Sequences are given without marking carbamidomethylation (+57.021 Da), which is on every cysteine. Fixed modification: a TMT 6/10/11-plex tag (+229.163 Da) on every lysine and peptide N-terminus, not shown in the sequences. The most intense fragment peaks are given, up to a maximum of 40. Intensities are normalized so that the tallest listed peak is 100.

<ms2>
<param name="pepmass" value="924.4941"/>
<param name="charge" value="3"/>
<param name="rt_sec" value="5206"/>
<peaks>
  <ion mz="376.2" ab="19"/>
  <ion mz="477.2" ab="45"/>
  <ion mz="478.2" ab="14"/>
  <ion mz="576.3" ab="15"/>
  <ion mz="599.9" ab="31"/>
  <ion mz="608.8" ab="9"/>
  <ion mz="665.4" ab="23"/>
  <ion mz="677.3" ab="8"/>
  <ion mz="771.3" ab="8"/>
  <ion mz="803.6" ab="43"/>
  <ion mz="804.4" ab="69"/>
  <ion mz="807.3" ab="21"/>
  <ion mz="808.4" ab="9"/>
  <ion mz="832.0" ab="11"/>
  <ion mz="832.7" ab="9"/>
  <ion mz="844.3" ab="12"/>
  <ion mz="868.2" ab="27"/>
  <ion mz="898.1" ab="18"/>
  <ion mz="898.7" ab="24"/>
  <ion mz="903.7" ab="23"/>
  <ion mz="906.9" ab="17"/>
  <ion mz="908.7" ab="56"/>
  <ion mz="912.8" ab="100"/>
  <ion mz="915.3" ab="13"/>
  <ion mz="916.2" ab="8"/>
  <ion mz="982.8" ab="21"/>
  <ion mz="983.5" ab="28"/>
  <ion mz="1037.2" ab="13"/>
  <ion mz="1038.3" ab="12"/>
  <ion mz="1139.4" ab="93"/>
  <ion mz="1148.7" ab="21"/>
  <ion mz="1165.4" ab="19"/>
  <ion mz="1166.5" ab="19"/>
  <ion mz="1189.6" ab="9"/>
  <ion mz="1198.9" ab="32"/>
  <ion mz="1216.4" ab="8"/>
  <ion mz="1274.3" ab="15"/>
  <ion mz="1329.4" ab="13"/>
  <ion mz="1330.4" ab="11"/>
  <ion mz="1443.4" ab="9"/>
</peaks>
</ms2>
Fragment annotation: y1 +K = 376.2 | y3 +TV = 576.3 | y8++ = 608.8 | y9++ +I = 665.4 | b18++ = 1148.7 | b18-H2O++ = 1139.4 | a7 = 983.5
Hits:
* PWPSVSQSTQNIFIGYCTVK selected as M+1 (confidence 30%)

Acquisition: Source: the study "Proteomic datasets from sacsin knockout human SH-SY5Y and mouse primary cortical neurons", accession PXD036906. Sample source (organism): Mus musculus. Digestion: trypsin. Which fragmentation method? CID. Expect fragment mass errors of up to 0.5 m/z.